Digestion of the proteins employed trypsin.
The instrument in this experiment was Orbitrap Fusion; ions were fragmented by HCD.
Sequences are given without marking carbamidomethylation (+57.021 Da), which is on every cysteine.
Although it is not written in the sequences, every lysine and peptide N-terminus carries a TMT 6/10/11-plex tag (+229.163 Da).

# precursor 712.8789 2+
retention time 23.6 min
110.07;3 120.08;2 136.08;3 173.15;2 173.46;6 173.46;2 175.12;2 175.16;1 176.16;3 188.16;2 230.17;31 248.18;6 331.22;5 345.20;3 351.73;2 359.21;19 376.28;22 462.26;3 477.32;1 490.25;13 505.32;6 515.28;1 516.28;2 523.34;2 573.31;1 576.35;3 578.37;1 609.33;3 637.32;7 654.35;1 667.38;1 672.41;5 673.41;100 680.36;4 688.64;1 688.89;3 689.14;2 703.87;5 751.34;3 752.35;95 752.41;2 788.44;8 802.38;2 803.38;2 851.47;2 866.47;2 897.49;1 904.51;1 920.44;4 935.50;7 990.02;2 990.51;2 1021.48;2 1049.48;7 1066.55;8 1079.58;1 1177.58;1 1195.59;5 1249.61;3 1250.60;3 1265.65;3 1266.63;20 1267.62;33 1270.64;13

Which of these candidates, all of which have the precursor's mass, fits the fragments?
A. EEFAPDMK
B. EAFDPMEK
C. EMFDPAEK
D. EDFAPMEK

The answer is EMFDPAEK, option C. A count of matched b and y ions gives 4 for A, 6 for B, 13 for C and 6 for D.

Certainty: confident, 99%
Assignments: y1 376.28 | y2 505.32 | y3 576.35 | y4 673.41 | y5 788.44 | y6 935.50 | y7 1066.55 | b1 359.21 | b2 490.25 | b3 637.32 | b4 752.35 | b6 920.44 | b7 1049.48 | a1 331.22 | a2 462.26 | a3 609.33 | a7 1021.48 | precursor-H2O++ 703.87 | F immonium 120.08 | whole tag 230.17